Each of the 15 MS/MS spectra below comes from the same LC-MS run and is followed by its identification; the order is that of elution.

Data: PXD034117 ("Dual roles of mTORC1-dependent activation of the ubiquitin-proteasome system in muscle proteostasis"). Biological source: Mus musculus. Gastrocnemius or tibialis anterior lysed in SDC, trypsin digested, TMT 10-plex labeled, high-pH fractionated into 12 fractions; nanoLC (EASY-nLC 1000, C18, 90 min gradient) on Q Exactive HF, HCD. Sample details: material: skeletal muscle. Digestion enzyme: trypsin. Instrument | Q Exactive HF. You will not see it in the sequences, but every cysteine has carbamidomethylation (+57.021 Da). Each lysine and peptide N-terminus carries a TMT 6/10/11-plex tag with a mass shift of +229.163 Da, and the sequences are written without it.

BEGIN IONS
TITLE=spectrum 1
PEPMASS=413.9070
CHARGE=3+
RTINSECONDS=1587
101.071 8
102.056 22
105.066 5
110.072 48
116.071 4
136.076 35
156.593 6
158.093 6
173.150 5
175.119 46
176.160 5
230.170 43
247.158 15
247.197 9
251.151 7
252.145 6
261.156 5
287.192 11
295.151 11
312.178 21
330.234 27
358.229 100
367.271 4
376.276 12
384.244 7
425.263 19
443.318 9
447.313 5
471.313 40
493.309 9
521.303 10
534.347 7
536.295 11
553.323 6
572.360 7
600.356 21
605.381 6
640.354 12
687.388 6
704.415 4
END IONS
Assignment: QLESQLHR (99%)
Monoisotopic mass: 1238.6934 Da
Bonds covered: 7 of 7
Fragment ions: 175.119 [y1], 312.178 [y2], 156.593 [y2^2], 425.263 [y3], 553.323 [y4], 640.354 [y5], 358.229 [b1], 471.313 [b2], 600.356 [b3], 687.388 [b4], 158.093 [y1-17], 295.151 [y2-17], 536.295 [y4-17], 330.234 [a1], 443.318 [a2], 572.360 [a3], 251.151 [int. LH], 101.071 [immonium Q], 102.056 [immonium E], 110.072 [immonium H], 230.170 [whole tag]

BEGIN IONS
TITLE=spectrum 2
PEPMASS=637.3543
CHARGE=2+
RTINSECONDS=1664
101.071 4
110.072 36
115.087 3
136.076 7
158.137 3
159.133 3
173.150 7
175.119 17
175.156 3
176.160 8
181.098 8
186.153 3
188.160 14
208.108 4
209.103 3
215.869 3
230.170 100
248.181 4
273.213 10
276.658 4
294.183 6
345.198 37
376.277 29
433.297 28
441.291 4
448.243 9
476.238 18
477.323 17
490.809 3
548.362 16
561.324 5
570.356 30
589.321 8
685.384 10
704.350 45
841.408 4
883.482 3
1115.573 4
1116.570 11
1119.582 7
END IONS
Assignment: DMLDHGK (99%)
Monoisotopic mass: 1272.6902 Da
Bonds covered: 6 of 6
From protein: Kelch-like protein 40 (Klhl40, Q9D783)
Location: 25-31
Fragment ions: 376.277 [y1], 433.297 [y2], 570.356 [y3], 685.384 [y4], 345.198 [b1], 476.238 [b2], 589.321 [b3], 704.350 [b4], 841.408 [b5], 448.243 [a2], 561.324 [a3], 110.072 [immonium H], 230.170 [whole tag]

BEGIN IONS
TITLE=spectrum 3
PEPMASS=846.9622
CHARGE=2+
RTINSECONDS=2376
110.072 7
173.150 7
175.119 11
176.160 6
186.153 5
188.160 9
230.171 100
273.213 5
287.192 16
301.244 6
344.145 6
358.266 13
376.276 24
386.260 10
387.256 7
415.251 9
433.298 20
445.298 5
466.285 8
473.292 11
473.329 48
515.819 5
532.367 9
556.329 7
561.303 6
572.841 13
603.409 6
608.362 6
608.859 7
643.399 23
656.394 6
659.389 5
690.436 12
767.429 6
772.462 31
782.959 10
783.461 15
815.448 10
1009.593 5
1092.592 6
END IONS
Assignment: GVSM[+15.9949]PNM[+15.9949]LEPK (99%)
Monoisotopic mass: 1691.8992 Da
Bonds covered: 5 of 10
From protein: Actin-binding LIM protein 1 (Ablim1, Q8K4G5)
Location: 787-797
Fragment ions: 376.276 [y1], 473.329 [y2], 287.192 [b1], 386.260 [b2], 473.292 [b3], 1009.593 [y7-64], 556.329 [b4-64], 767.429 [b6-64], 358.266 [a2], 445.298 [a3], 230.171 [whole tag]

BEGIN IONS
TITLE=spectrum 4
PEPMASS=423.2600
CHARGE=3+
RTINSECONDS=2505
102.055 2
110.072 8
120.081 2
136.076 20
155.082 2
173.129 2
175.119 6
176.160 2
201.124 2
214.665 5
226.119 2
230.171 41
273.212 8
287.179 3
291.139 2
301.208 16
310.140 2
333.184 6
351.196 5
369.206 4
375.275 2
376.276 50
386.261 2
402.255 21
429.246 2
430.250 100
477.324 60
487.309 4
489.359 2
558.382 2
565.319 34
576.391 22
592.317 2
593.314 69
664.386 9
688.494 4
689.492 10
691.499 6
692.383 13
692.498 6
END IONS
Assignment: AEYVVTK (99%)
Monoisotopic mass: 1266.7589 Da
Bonds covered: 6 of 6
From protein: NADH dehydrogenase [ubiquinone] iron-sulfur protein 7, mitochondrial (Ndufs7, Q9DC70)
Location: 71-77
Fragment ions: 376.276 [y1], 477.324 [y2], 576.391 [y3], 301.208 [b1], 430.250 [b2], 593.314 [b3], 692.383 [b4], 558.382 [y3-18], 273.212 [a1], 402.255 [a2], 565.319 [a3], 664.386 [a4], 173.129 [int. VT-28], 201.124 [int. VT], 102.055 [immonium E], 136.076 [immonium Y], 230.171 [whole tag]

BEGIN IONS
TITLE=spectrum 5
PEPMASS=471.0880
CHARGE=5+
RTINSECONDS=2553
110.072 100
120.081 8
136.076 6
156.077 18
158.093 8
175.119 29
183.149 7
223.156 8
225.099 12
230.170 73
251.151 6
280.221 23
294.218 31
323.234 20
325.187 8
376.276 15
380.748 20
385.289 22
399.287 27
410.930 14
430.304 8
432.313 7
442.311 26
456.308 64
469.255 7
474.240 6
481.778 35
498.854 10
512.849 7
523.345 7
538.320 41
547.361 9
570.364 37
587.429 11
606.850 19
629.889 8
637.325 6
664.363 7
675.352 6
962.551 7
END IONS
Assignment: KPLNIDHLSDDKLR (99%)
Monoisotopic mass: 2350.3941 Da
Bonds covered: 10 of 13
From protein: Troponin T, fast skeletal muscle (Tnnt3, Q9QZ47)
Location: 198-211
Fragment ions: 175.119 [y1], 323.234 [y3^2], 380.748 [y4^2], 962.551 [y6], 481.778 [y6^2], 538.320 [y7^2], 606.850 [y8^2], 664.363 [y9^2], 587.429 [b1], 294.218 [b1^2], 399.287 [b3^2], 456.308 [b4^2], 512.849 [b5^2], 570.364 [b6^2], 158.093 [y1-17], 629.889 [b7-18^2], 223.156 [int. HL-28], 251.151 [int. HL], 325.187 [int. PLN], 675.352 [int. SDDK], 110.072 [immonium H], 230.170 [whole tag]

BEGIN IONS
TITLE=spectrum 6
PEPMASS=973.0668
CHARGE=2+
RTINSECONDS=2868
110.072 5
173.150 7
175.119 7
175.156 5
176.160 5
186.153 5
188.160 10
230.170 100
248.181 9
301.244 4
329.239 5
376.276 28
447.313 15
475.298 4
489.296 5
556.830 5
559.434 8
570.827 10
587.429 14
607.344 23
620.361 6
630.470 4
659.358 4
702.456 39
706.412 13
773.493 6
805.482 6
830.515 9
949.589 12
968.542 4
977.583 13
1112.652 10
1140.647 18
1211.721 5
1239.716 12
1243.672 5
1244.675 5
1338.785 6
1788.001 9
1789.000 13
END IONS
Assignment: KDAGFYVVCAK (99%)
Monoisotopic mass: 1944.1111 Da
Bonds covered: 10 of 10
From protein: Titin (Ttn, A2ASS6)
Location: 32883-32893
Fragment ions: 376.276 [y1], 447.313 [y2], 607.344 [y3], 706.412 [y4], 805.482 [y5], 968.542 [y6], 1243.672 [y9], 587.429 [b1], 702.456 [b2], 773.493 [b3], 830.515 [b4], 977.583 [b5], 489.296 [b5^2], 1140.647 [b6], 570.827 [b6^2], 1239.716 [b7], 620.361 [b7^2], 1338.785 [b8], 559.434 [a1], 949.589 [a5], 1112.652 [a6], 1211.721 [a7], 230.170 [whole tag], 1244.675 [y9+i]

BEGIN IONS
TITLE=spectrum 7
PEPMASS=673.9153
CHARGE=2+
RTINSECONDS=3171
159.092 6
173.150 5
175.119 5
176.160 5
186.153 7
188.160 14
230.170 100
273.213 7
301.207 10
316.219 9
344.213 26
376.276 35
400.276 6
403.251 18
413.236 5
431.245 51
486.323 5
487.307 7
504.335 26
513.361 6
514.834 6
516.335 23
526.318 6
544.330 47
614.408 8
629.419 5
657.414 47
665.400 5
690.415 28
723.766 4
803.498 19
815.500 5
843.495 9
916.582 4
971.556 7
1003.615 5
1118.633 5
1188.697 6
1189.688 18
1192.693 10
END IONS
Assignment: NSILWQK (99%)
Monoisotopic mass: 1345.8124 Da
Bonds covered: 6 of 6
From protein: Titin (Ttn, A2ASS6)
Location: 28501-28507
Fragment ions: 376.276 [y1], 504.335 [y2], 690.415 [y3], 803.498 [y4], 916.582 [y5], 1003.615 [y6], 344.213 [b1], 431.245 [b2], 544.330 [b3], 657.414 [b4], 843.495 [b5], 971.556 [b6], 486.323 [y2-18], 487.307 [y2-17], 413.236 [b2-18], 526.318 [b3-18], 316.219 [a1], 403.251 [a2], 516.335 [a3], 629.419 [a4], 815.500 [a5], 665.400 [prec-17^2], 159.092 [immonium W], 230.170 [whole tag]

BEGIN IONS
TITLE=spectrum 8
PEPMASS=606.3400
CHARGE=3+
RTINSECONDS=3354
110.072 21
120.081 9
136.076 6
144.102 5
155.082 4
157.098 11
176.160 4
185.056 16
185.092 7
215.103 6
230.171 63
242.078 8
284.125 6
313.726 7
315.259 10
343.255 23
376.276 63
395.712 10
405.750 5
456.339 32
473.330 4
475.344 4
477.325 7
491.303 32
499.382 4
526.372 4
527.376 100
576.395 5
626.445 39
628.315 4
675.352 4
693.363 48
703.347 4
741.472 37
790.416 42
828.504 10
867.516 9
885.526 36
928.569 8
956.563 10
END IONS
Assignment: LLAVDSGAAPSDDK (99%)
Monoisotopic mass: 1815.9984 Da
Bonds covered: 12 of 13
From protein: Nascent polypeptide-associated complex subunit alpha, muscle-specific form (Naca, P70670)
Location: 331-344
Fragment ions: 376.276 [y1], 491.303 [y2], 693.363 [y4], 790.416 [y5], 395.712 [y5^2], 343.255 [b1], 456.339 [b2], 527.376 [b3], 626.445 [b4], 741.472 [b5], 828.504 [b6], 885.526 [b7], 956.563 [b8], 675.352 [y4-18], 867.516 [b7-18], 315.259 [a1], 499.382 [a3], 928.569 [a8], 157.098 [int. PS-28], 185.092 [int. PS], 215.103 [int. VD], 230.171 [whole tag]

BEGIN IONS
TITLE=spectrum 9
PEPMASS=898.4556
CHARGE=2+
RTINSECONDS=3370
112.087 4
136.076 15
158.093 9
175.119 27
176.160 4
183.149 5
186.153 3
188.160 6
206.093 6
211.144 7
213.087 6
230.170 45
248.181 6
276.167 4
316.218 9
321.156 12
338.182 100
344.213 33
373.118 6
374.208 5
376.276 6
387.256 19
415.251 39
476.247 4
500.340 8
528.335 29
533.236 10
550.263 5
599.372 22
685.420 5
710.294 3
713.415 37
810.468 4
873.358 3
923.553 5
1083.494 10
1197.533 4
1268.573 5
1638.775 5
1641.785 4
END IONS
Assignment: NALANPLYCPDYR (99%)
Monoisotopic mass: 1794.8926 Da
Bonds covered: 11 of 12
From protein: Cytochrome b-c1 complex subunit 2, mitochondrial (Uqcrc2, Q9DB77)
Location: 184-196
Fragment ions: 175.119 [y1], 338.182 [y2], 550.263 [y4], 710.294 [y5], 873.358 [y6], 1083.494 [y8], 1197.533 [y9], 1268.573 [y10], 344.213 [b1], 415.251 [b2], 528.335 [b3], 599.372 [b4], 713.415 [b5], 810.468 [b6], 923.553 [b7], 158.093 [y1-17], 321.156 [y2-17], 533.236 [y4-17], 316.218 [a1], 387.256 [a2], 500.340 [a3], 685.420 [a5], 183.149 [int. PL-28], 211.144 [int. PL], 213.087 [int. PD], 373.118 [int. CPD], 374.208 [int. PLY], 112.087 [immonium R-17], 136.076 [immonium Y], 230.170 [whole tag]

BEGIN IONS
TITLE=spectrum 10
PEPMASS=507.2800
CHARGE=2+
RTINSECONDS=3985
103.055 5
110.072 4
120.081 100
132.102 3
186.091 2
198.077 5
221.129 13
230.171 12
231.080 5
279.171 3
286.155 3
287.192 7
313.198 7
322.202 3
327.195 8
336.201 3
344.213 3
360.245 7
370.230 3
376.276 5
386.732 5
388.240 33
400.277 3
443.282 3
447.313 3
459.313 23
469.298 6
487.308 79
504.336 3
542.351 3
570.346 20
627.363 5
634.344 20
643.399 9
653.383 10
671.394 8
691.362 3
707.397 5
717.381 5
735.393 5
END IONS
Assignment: GTVM[+15.9949]TFL (90%)
Monoisotopic mass: 1012.5466 Da
Bonds covered: 6 of 6
From protein: D-dopachrome decarboxylase (Ddt, O35215)
Location: 112-118
Fragment ions: 132.102 [y1], 279.171 [y2], 287.192 [b1], 388.240 [b2], 487.308 [b3], 634.344 [b4], 735.393 [b5], 370.230 [b2-18], 469.298 [b3-18], 570.346 [b4-64], 671.394 [b5-64], 717.381 [b5-18], 360.245 [a2], 459.313 [a3], 707.397 [a5], 120.081 [immonium F], 230.171 [whole tag]

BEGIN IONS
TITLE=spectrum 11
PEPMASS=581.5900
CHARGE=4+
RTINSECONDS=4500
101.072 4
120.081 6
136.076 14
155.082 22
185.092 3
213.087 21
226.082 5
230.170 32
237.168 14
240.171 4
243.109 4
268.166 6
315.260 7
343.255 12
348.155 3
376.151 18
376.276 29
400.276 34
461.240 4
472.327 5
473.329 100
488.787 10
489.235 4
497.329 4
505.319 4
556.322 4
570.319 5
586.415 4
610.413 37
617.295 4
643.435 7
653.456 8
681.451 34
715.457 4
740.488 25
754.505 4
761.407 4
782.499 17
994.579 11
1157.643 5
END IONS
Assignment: IGPIATPDYIQNAPGLPK (90%)
Monoisotopic mass: 2322.3353 Da
Bonds covered: 13 of 17
Fragment ions: 376.276 [y1], 473.329 [y2], 237.168 [y2^2], 586.415 [y3], 643.435 [y4], 740.488 [y5], 343.255 [b1], 400.276 [b2], 497.329 [b3], 610.413 [b4], 681.451 [b5], 782.499 [b6], 994.579 [b8], 1157.643 [b9], 315.260 [a1], 653.456 [a5], 754.505 [a6], 155.082 [int. GP], 185.092 [int. PD-28], 213.087 [int. PD], 243.109 [int. QN], 268.166 [int. GPI], 376.151 [int. PDY], 489.235 [int. PDYI], 617.295 [int. PDYIQ], 101.072 [immonium Q], 136.076 [immonium Y], 230.170 [whole tag]

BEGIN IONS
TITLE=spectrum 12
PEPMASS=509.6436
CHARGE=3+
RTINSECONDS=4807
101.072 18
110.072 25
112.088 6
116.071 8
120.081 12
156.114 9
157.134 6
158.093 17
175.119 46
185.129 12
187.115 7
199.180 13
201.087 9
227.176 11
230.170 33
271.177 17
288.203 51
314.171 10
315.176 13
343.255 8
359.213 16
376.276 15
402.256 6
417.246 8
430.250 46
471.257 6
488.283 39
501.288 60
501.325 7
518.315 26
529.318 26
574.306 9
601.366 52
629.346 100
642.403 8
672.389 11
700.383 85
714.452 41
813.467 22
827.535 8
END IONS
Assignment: EAAQALLLAELR (99%)
Monoisotopic mass: 1525.9031 Da
Bonds covered: 11 of 11
From protein: WD repeat-containing protein 7 (Wdr7, Q920I9)
Location: 1024-1035
Fragment ions: 175.119 [y1], 288.203 [y2], 417.246 [y3], 488.283 [y4], 601.366 [y5], 714.452 [y6], 827.535 [y7], 359.213 [b1], 430.250 [b2], 501.288 [b3], 629.346 [b4], 700.383 [b5], 813.467 [b6], 158.093 [y1-17], 271.177 [y2-17], 471.257 [y4-17], 402.256 [a2], 672.389 [a5], 157.134 [int. AL-28], 185.129 [int. AL], 199.180 [int. LL-28], 201.087 [int. AE], 227.176 [int. LL], 314.171 [int. LAE], 101.072 [immonium Q], 112.088 [immonium R-17], 230.170 [whole tag]

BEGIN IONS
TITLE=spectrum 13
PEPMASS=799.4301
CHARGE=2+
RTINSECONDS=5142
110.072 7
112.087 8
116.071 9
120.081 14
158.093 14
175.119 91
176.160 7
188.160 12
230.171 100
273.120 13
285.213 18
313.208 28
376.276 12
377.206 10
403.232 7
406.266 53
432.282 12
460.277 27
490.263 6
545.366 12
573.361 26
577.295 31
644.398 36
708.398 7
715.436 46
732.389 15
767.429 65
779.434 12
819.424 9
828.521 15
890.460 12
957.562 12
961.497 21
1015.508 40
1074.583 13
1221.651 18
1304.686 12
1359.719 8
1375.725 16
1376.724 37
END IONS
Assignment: M[+15.9949]FLAALESSLDR (99%)
Monoisotopic mass: 1596.8384 Da
Bonds covered: 9 of 11
From protein: Tripartite motif-containing protein 72 (Trim72, Q1XH17)
Location: 181-192
Fragment ions: 175.119 [y1], 403.232 [y3], 490.263 [y4], 577.295 [y5], 819.424 [y7], 890.460 [y8], 961.497 [y9], 1074.583 [y10], 1221.651 [y11], 377.206 [b1], 708.398 [b4], 779.434 [b5], 158.093 [y1-17], 273.120 [y2-17], 460.277 [b2-64], 573.361 [b3-64], 644.398 [b4-64], 715.436 [b5-64], 828.521 [b6-64], 957.562 [b7-64], 767.429 [prec-64^2], 112.087 [immonium R-17], 120.081 [immonium F], 230.171 [whole tag]

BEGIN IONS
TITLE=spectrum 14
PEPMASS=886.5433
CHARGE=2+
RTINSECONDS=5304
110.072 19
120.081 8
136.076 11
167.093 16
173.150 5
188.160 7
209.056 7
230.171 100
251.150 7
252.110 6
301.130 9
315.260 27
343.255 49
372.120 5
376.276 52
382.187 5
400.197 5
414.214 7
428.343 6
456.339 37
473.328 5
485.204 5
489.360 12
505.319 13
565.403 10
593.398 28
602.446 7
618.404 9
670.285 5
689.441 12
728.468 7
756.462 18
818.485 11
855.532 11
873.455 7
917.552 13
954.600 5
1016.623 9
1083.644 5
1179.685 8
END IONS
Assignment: IIHYVVEALEK (99%)
Monoisotopic mass: 1771.0650 Da
Bonds covered: 10 of 10
From protein: Titin (Ttn, A2ASS6)
Location: 28195-28205
Fragment ions: 376.276 [y1], 505.319 [y2], 618.404 [y3], 689.441 [y4], 818.485 [y5], 917.552 [y6], 1016.623 [y7], 1179.685 [y8], 343.255 [b1], 456.339 [b2], 593.398 [b3], 756.462 [b4], 855.532 [b5], 954.600 [b6], 1083.644 [b7], 315.260 [a1], 428.343 [a2], 565.403 [a3], 728.468 [a4], 251.150 [int. IH], 301.130 [int. HY], 400.197 [int. HYV], 414.214 [int. IHY], 110.072 [immonium H], 136.076 [immonium Y], 230.171 [whole tag]

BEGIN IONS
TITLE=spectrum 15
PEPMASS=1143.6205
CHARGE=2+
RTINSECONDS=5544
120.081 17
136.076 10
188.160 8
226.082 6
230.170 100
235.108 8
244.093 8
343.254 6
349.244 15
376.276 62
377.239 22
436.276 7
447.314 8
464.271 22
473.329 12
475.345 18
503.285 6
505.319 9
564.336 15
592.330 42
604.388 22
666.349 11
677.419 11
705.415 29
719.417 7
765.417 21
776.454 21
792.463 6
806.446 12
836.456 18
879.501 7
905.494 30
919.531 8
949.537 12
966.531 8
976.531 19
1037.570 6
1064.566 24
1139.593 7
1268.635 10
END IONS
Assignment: FSQLAEAYEVLSDEVK (99%)
Monoisotopic mass: 2285.2197 Da
Bonds covered: 15 of 15
From protein: DnaJ homolog subfamily A member 3, mitochondrial (Dnaja3, Q99M87)
Location: 135-150
Fragment ions: 376.276 [y1], 475.345 [y2], 604.388 [y3], 719.417 [y4], 806.446 [y5], 919.531 [y6], 377.239 [b1], 464.271 [b2], 592.330 [b3], 705.415 [b4], 776.454 [b5], 905.494 [b6], 976.531 [b7], 1139.593 [b8], 1268.635 [b9], 349.244 [a1], 436.276 [a2], 564.336 [a3], 677.419 [a4], 235.108 [int. AY], 120.081 [immonium F], 136.076 [immonium Y], 230.170 [whole tag]